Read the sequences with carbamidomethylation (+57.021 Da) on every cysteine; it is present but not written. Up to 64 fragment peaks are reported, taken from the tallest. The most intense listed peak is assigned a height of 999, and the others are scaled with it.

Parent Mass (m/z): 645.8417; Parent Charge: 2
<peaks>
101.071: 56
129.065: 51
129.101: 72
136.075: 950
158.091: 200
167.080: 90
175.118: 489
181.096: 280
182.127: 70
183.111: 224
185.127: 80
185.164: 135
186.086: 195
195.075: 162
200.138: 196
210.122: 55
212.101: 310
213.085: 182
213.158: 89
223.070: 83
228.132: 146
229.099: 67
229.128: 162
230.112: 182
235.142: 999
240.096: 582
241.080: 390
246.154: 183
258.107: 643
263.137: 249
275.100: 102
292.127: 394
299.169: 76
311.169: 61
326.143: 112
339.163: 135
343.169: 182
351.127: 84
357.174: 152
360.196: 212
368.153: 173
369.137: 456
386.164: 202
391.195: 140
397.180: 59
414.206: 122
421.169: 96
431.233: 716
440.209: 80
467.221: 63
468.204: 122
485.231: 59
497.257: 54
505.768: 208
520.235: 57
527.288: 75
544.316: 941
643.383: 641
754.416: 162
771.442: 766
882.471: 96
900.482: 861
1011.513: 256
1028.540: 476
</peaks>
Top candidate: VYQEQVIANAR [0.99]
Formula: C56H91N17O18
Monoisotopic mass: 1289.6728 Da
Bonds covered: 9 of 10
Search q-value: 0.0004
Source protein: Glycine hydroxymethyltransferase (MGAL_10B065489, A0A8B6D9L9)
Position in protein: 97-107
Species: Mytilus galloprovincialis
Precursor neutral mass: 1289.669 Da
Stretches of unproven order: V1-Y2
Ions assigned:
<peaks>
101.071: 56 immonium Q
129.065: 51 ?
129.101: 72 ?
136.075: 950 immonium Y
158.091: 200 y1-NH3
167.080: 90 ?
175.118: 489 y1
181.096: 280 ?
182.127: 70 ?
183.111: 224 ?
185.127: 80 internal IA
185.164: 135 internal VI-CO
186.086: 195 internal AN
195.075: 162 ?
200.138: 196 internal QV-CO
210.122: 55 ?
212.101: 310 ?
213.085: 182 ?
213.158: 89 internal VI
223.070: 83 ?
228.132: 146 internal QV
229.099: 67 ?
229.128: 162 y2-NH3
230.112: 182 internal QE-CO
235.142: 999 a2
240.096: 582 internal QE-H2O
241.080: 390 ?
246.154: 183 y2
258.107: 643 internal QE
263.137: 249 b2
275.100: 102 ?
292.127: 394 internal YQ
299.169: 76 internal IAN
311.169: 61 ?
326.143: 112 ?
339.163: 135 internal EQV-H2O
343.169: 182 y3-NH3
351.127: 84 ?
357.174: 152 internal EQV
360.196: 212 y3
368.153: 173 internal QEQ-H2O
369.137: 456 ?
386.164: 202 internal QEQ
391.195: 140 b3
397.180: 59 ?
414.206: 122 y4-NH3
421.169: 96 internal YQE
431.233: 716 y4
440.209: 80 ?
467.221: 63 ?
468.204: 122 ?
485.231: 59 internal QEQV
497.257: 54 ?
505.768: 208 y9-H2O(2+)
520.235: 57 b4
527.288: 75 y5-NH3
544.316: 941 y5
643.383: 641 y6
754.416: 162 y7-NH3
771.442: 766 y7
882.471: 96 y8-H2O
900.482: 861 y8
1011.513: 256 y9-NH3
1028.540: 476 y9
</peaks>

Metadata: The sample was taken from Mytilus galloprovincialis. Marine mussels were exposed for 3 days to benzo[a]pyrene, fullerene (nC60) or mixtures of benzo[a]pyrene with 1 mg/L nC60, against a DMSO vehicle control, to study the interaction of the two contaminants. Label-free shotgun proteomics of digestive gland tissue (3 pooled mussels per replicate) was used alongside DNA damage biomarkers and chemical uptake measurements. The sample: material: digestive gland. Enzyme: trypsin. Acquired on LTQ Orbitrap Velos.